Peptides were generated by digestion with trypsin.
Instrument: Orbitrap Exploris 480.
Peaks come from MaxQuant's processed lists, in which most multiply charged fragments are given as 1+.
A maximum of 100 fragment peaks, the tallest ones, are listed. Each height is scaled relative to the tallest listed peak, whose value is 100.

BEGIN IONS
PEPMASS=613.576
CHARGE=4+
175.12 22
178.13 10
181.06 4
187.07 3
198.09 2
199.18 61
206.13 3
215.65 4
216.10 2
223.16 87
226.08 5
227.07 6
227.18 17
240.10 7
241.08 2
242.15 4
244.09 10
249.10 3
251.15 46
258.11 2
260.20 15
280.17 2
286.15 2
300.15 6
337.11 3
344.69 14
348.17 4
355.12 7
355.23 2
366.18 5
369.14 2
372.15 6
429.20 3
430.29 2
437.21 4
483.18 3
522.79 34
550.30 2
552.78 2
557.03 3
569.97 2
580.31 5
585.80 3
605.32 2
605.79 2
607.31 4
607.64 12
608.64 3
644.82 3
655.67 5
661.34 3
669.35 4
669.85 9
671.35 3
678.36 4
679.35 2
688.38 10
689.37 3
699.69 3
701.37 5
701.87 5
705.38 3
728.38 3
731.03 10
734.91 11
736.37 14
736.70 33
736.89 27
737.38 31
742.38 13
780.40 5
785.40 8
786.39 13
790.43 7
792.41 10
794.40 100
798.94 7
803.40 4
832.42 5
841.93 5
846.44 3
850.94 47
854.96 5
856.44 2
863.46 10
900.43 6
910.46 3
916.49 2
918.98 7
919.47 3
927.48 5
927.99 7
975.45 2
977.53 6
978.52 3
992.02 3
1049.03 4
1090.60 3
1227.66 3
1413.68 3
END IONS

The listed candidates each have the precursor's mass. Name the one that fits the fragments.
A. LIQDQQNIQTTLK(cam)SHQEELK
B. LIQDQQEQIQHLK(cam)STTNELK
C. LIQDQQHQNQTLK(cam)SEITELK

The peptide is LIQDQQEQIQHLK(cam)STTNELK (B). Per candidate, the matched b and y ions number 9 for A, 17 for B and 9 for C.

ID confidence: fairly confident
Annotated peaks: 260.20 = y_2, 705.38 = y_6, 792.41 = y_7, 977.53 = y_8, 1090.60 = y_9, 1227.66 = y_10, 678.36 = y_11^2, 734.91 = y_12^2, 798.94 = y_13^2, 863.46 = y_14^2, 927.48 = y_15^2, 661.34 = y_16^3, 1049.03 = y_17^2, 699.69 = y_17^3, 742.38 = y_18^3, 557.03 = y_18^4, 227.18 = b_2, 355.23 = b_3, 669.35 = y_11-H2O^2, 669.85 = y_11-NH3^2, 790.43 = y_13-NH3^2, 854.96 = y_14-NH3^2, 918.98 = y_15-NH3^2, 580.31 = b_5-H2O, 199.18 = a_2, 372.15 = int QDQ, 927.99 = y_15^2 iso1